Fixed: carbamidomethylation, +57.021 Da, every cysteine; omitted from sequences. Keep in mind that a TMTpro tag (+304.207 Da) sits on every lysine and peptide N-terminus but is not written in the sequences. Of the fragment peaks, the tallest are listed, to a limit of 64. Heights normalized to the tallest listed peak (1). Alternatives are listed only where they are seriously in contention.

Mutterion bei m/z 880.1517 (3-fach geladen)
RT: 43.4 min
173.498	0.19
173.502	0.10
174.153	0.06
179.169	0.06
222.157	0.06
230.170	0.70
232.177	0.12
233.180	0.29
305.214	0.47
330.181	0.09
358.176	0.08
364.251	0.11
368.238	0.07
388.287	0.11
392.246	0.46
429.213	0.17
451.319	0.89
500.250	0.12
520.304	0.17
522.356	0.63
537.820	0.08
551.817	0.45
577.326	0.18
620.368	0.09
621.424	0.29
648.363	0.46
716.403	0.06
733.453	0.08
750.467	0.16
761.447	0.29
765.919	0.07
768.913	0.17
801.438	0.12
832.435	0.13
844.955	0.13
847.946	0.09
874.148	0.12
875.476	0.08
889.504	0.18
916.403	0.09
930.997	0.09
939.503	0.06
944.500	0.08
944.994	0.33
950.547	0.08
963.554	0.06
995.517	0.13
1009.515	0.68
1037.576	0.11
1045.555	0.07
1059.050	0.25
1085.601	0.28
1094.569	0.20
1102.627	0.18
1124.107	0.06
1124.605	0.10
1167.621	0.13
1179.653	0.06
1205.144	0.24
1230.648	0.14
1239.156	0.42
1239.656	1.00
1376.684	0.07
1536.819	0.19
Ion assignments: {"y1": 451.32, "b17(2+)": 1009.52, "y2": 522.36, "whole tag": 305.21, "b1": 392.25, "b4": 648.36, "b8(2+)": 551.82, "b16(2+)": 944.99, "y3": 621.42, "b5": 761.45, "b8-NH3": 1085.60, "b18(2+)": 1059.05, "b19(2+)": 1094.57, "y12": 1536.82, "b8": 1102.63, "b6": 889.50, "b3": 577.33, "int. PPYA": 429.21, "y12(2+)": 768.91, "b2": 520.30, "y4": 750.47, "b14(2+)": 844.96, "b13(2+)": 801.44, "int. PPYAA": 500.25, "prec-H2O(3+)": 874.15, "y7": 1037.58, "a1": 364.25, "y19(2+)+i": 1124.61, "y15-NH3(2+)": 931.00, "a4": 620.37, "y6": 950.55, "y14(2+)": 875.48, "int. PPY": 358.18, "a5": 733.45, "b12(2+)": 765.92, "y15(2+)": 939.50, "y9": 1179.65, "y19(2+)": 1124.11}
Possible identities:
1. SQGAIQGRPPYAASAEEVAK [0.99]
Elemental formula: C103[13C]14H190N28[15N]4O36
Error: -1.5 ppm
Matched intensity: 65%
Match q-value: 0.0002
Measured neutral mass: 2637.433 Da
Order taken from the database: G7-R8, P9-Y11, A15-E16

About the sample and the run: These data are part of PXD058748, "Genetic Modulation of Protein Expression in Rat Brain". organism=Rattus norvegicus. The sample: material: whole brain. Cleaved with trypsin. Peptides were fragmented with HCD and the spectra were recorded on Orbitrap Fusion.